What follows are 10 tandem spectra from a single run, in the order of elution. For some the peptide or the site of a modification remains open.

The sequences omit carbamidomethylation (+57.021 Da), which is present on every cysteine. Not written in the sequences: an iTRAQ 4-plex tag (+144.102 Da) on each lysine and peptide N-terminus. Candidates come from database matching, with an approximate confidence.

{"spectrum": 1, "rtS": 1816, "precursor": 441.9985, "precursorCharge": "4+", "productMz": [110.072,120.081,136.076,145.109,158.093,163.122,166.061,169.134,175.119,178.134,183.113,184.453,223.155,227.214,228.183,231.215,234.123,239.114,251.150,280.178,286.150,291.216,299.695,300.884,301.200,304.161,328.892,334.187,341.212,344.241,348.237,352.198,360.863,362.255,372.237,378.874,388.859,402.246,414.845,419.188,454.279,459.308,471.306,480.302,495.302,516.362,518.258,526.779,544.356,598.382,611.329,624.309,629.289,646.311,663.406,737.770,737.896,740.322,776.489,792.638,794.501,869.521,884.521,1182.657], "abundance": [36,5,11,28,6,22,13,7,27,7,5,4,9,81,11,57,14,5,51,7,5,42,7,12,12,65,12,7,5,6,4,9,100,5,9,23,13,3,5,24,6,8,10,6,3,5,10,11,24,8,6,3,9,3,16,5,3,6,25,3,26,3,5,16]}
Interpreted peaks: none made
Top hit: none found

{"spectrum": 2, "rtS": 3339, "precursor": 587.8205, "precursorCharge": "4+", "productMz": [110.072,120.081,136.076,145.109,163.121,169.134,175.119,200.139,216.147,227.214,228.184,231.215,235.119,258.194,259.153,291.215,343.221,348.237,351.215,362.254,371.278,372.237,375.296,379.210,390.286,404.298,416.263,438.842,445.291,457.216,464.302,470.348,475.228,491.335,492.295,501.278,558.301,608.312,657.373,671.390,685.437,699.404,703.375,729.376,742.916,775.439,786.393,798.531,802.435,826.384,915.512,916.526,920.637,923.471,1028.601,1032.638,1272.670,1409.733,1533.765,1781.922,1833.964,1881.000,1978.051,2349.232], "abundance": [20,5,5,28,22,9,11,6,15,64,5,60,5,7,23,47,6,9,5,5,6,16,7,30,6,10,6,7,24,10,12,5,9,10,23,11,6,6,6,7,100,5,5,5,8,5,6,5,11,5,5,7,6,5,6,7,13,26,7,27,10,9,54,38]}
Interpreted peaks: none made
Top hit: unassigned

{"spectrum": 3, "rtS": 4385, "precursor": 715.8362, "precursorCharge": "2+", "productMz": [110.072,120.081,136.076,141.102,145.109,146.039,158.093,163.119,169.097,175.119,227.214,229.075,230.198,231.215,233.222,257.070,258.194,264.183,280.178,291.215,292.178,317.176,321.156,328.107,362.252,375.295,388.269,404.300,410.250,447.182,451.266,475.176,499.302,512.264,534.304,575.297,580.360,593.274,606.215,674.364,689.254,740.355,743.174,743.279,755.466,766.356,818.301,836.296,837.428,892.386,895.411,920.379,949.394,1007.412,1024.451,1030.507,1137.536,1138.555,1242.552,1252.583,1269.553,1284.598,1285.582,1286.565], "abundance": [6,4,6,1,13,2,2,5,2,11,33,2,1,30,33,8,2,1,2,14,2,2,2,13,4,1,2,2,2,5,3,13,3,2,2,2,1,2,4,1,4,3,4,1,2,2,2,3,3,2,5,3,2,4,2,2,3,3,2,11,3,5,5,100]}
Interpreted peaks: none made
Top hit: not identified

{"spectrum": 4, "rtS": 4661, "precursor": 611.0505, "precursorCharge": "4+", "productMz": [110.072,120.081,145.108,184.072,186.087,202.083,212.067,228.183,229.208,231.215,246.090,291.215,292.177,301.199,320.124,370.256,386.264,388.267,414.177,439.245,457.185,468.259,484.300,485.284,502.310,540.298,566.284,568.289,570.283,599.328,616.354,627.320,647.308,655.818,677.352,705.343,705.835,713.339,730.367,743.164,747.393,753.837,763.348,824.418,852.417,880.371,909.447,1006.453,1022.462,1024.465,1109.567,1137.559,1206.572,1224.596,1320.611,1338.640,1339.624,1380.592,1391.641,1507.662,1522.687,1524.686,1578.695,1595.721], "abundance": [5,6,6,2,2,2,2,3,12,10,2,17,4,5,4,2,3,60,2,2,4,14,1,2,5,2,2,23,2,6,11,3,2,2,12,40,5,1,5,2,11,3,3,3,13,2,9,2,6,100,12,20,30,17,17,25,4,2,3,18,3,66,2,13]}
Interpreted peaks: none made
Top hit: unknown

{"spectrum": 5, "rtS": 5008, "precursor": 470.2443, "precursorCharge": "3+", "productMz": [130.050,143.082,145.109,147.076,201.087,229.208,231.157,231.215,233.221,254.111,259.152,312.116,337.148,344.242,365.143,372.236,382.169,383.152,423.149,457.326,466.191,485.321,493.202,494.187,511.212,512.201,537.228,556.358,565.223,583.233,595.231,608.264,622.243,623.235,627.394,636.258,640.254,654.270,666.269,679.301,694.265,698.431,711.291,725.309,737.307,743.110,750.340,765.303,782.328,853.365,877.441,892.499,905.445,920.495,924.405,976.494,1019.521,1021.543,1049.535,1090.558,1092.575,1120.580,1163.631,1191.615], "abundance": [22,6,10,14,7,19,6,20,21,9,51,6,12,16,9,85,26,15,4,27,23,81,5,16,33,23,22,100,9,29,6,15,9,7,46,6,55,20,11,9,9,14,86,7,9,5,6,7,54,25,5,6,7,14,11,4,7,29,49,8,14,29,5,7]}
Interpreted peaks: none made
Top hit: not identified

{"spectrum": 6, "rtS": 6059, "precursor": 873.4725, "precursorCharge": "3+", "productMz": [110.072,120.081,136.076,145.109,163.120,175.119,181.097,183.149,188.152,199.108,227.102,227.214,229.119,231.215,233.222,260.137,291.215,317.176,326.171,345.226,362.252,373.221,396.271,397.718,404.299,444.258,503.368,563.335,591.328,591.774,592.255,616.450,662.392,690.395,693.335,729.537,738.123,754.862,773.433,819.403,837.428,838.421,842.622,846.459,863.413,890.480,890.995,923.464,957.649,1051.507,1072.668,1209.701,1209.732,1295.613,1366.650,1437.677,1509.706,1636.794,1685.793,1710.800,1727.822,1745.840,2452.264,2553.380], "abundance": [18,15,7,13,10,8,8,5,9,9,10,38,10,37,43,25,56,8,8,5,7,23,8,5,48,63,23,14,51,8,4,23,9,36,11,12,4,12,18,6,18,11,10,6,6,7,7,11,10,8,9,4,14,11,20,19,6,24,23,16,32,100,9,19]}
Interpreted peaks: none made
Top hit: no confident match
A peptide near this m/z would explain some peaks: DLAFVM(ox)PEVMNHDDLLLVLK [z=3] - y1 at 291.215, b2 at 373.221, y2 at 404.299, b3 at 444.258, y3 at 503.368, b4 at 591.328, y4 at 616.450, b5 at 690.395, y5 at 729.537, b6 at 837.428, y6 at 842.622, y7 at 957.649, y8 at 1072.668, y9 at 1209.732

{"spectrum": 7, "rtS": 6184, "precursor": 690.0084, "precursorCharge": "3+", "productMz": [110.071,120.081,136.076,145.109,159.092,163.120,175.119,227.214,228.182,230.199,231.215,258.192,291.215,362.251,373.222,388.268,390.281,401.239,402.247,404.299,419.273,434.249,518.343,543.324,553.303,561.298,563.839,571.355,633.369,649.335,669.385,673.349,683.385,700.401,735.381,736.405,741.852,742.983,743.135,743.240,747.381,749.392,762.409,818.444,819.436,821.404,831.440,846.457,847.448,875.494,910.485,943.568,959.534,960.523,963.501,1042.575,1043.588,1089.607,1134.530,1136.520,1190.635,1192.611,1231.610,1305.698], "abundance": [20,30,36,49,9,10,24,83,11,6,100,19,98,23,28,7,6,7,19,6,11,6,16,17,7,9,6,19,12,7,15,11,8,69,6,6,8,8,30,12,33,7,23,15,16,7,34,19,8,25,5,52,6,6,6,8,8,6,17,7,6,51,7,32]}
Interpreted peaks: none made
Top hit: unassigned

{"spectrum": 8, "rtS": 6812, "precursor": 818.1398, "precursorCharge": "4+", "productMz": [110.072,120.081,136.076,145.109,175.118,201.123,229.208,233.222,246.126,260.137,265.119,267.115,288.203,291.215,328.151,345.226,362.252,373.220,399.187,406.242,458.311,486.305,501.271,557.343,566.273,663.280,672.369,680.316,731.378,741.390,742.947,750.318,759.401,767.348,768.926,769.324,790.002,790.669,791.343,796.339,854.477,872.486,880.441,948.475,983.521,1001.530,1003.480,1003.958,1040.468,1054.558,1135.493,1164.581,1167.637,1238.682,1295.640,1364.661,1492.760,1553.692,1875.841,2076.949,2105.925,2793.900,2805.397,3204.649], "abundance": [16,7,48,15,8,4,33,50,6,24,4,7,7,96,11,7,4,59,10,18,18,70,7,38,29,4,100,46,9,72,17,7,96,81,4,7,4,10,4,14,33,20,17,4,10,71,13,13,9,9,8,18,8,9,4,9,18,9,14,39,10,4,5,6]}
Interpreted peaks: none made
Top hit: unknown

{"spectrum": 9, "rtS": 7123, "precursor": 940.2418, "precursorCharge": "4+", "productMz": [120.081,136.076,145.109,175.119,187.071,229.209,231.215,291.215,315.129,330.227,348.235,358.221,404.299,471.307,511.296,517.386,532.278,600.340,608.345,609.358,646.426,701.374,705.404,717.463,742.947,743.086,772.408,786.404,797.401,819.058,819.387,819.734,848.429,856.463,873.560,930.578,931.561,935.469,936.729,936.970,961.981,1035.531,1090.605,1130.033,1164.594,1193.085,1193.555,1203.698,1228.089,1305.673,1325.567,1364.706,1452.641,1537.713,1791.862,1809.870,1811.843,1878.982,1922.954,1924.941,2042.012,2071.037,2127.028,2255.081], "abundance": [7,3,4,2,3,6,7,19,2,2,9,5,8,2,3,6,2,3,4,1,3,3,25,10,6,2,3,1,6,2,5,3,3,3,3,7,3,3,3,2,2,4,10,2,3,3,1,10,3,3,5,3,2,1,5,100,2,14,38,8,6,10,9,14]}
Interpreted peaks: none made
Top hit: no confident match
A peptide near this m/z would explain some peaks: GGVIETTFREETETDLFGEQAVLCGGVAELIK [z=4] - y1 at 291.215, b3 at 358.221, y2 at 404.299, b4 at 471.307, y3 at 517.386, y4 at 646.426, y5 at 717.463, y8 at 930.578, y9 at 1090.605, b15 at 1809.870, b16 at 1922.954, b18 at 2127.028

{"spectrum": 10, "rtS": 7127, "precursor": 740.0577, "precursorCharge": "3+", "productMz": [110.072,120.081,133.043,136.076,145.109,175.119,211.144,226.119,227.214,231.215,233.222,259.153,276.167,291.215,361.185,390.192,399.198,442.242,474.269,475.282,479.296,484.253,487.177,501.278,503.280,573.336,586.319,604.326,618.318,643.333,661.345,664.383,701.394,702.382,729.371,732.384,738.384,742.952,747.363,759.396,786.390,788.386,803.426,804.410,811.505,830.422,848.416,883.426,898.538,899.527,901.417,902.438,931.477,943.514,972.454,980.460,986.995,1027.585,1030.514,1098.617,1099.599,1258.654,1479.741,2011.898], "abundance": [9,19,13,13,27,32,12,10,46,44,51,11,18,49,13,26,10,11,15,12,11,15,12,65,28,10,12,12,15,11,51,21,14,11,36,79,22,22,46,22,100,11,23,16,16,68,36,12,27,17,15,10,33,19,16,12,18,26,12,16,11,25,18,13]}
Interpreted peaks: none made
Top hit: unknown

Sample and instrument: Organism of origin: Neisseria gonorrhoeae. Sample details: material: cells; medium: GC agar; time: 20 h growth; extract: whole-cell lysate, tryptic peptides; itraq channels: reference strain ATCC 49226 (114) and three cephalosporin-resistant clinical isolates (115, 116, 117). Proteins were subjected to digestion with trypsin. Acquisition was done on Q Exactive.